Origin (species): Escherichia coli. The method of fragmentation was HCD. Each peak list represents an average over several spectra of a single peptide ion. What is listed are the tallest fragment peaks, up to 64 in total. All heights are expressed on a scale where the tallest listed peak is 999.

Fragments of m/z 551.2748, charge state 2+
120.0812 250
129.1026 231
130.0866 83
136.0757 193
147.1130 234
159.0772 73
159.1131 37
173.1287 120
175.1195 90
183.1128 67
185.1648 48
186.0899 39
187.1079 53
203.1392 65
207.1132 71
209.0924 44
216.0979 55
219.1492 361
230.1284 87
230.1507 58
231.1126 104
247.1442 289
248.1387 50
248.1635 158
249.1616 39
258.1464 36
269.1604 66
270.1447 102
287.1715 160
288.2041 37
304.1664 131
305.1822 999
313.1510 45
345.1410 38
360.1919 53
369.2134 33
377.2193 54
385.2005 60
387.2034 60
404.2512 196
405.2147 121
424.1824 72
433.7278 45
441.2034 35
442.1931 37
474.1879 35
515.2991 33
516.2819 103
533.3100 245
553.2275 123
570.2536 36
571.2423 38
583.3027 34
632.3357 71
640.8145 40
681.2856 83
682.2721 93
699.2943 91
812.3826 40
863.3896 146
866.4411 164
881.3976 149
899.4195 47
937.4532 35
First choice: QPSQEELSIA
Confidence in the match: 0.90
Mods: none
Protein match: NAD(P)H dehydrogenase (quinone) (wrbA, P0A8G6)
Residues: 173-182
Protein's organism: Escherichia coli
Order not fixed by the main ion series: Q1-S3, I9-A10
Marked peaks: 203.1392 is y2; 209.0924 is b2-NH3; 313.1510 is b3; 424.1824 is b4-NH3; 441.2034 is b4; 553.2275 is b5-NH3; 570.2536 is b5; 681.2856 is b6-H2O; 682.2721 is b6-NH3; 699.2943 is b6; 812.3826 is b7; 881.3976 is b8-H2O; 899.4195 is b8